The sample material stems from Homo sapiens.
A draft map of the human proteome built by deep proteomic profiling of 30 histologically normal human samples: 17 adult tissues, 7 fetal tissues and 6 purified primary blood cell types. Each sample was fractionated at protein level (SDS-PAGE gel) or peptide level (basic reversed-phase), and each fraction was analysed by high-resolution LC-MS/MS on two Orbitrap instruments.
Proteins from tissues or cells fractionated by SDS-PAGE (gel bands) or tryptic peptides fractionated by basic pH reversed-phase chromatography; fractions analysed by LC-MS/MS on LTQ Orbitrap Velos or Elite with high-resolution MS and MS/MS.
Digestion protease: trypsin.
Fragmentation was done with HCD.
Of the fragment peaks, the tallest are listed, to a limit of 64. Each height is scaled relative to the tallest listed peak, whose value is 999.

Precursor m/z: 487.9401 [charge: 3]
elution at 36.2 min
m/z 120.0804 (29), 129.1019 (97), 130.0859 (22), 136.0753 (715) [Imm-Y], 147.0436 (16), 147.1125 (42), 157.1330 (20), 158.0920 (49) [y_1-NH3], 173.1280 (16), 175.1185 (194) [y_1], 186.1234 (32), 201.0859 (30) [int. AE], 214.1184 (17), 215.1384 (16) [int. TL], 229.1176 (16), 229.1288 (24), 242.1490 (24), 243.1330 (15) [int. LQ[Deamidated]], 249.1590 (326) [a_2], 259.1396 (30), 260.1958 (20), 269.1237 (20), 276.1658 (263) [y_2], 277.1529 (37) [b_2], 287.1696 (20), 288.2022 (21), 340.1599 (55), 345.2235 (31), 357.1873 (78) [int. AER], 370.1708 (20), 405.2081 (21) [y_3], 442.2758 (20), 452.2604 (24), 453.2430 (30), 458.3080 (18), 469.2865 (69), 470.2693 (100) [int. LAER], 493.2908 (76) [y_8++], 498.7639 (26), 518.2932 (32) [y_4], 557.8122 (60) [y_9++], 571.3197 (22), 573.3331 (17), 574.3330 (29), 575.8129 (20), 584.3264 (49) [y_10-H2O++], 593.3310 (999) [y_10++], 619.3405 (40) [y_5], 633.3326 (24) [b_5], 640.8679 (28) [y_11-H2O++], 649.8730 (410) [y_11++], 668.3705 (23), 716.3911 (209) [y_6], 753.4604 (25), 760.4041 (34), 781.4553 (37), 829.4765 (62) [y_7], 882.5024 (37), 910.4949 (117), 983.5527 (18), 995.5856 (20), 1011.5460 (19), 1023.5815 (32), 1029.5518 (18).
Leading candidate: YLAERIPTLQ[Deamidated]TR
Chance of being right: 99%
Modifications: deamidation on Q10; Chemical formula: C65H108N18O20; Monoisotopic mass: 1460.7987 Da; Matched intensity: 76%; Protein match: Troponin I, slow skeletal muscle (TNNI1, P19237); Position in protein: 44-55; Observed mass: 1460.798 Da